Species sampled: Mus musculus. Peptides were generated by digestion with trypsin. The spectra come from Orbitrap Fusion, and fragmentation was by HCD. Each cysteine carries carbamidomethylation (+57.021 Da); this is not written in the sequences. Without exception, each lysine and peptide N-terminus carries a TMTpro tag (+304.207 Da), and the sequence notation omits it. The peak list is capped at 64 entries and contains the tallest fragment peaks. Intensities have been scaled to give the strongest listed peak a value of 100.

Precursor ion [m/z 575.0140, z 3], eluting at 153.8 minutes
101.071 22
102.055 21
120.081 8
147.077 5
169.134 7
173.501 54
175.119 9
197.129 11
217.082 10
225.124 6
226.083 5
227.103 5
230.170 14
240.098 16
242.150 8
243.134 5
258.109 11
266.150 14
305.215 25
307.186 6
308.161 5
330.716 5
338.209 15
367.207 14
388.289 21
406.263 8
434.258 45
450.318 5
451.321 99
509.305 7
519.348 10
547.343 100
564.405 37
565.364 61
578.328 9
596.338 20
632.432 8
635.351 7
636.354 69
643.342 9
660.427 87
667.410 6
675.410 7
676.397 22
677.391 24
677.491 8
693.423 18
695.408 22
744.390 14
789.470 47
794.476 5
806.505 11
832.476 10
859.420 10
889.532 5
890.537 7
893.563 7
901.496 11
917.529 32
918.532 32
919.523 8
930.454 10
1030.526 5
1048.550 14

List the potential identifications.
- ELIEQLQNK [98%]

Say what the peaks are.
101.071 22 Imm-Q
102.055 21 Imm-E
120.081 8 unknown
147.077 5 unknown
169.134 7 unknown
173.501 54 unknown
175.119 9 unknown
197.129 11 unknown
217.082 10 unknown
225.124 6 IE-H2O internal
226.083 5 unknown
227.103 5 unknown
230.170 14 unknown
240.098 16 EQ-H2O internal
242.150 8 QL internal
243.134 5 IE internal
258.109 11 EQ internal
266.150 14 unknown
305.215 25 cleaved tag
307.186 6 unknown
308.161 5 unknown
330.716 5 unknown
338.209 15 unknown
367.207 14 unknown
388.289 21 unknown
406.263 8 a1
434.258 45 b1
450.318 5 unknown
451.321 99 y1
509.305 7 unknown
519.348 10 a2
547.343 100 b2
564.405 37 unknown
565.364 61 y2
578.328 9 unknown
596.338 20 unknown
632.432 8 a3
635.351 7 unknown
636.354 69 unknown
643.342 9 unknown
660.427 87 b3
667.410 6 unknown
675.410 7 y3-H2O
676.397 22 y3-NH3
677.391 24 unknown
677.491 8 unknown
693.423 18 y3
695.408 22 unknown
744.390 14 unknown
789.470 47 b4
794.476 5 unknown
806.505 11 y4
832.476 10 unknown
859.420 10 unknown
889.532 5 a5
890.537 7 unknown
893.563 7 unknown
901.496 11 unknown
917.529 32 b5
918.532 32 b5 M+1
919.523 8 unknown
930.454 10 unknown
1030.526 5 unknown
1048.550 14 unknown
Likely co-fragmented peptide: TTEPVSELLK/3 at m/z 575.68, with y2 564.405, b3 636.354, y3 677.491, b5 832.476, y5 893.563, b7 1048.550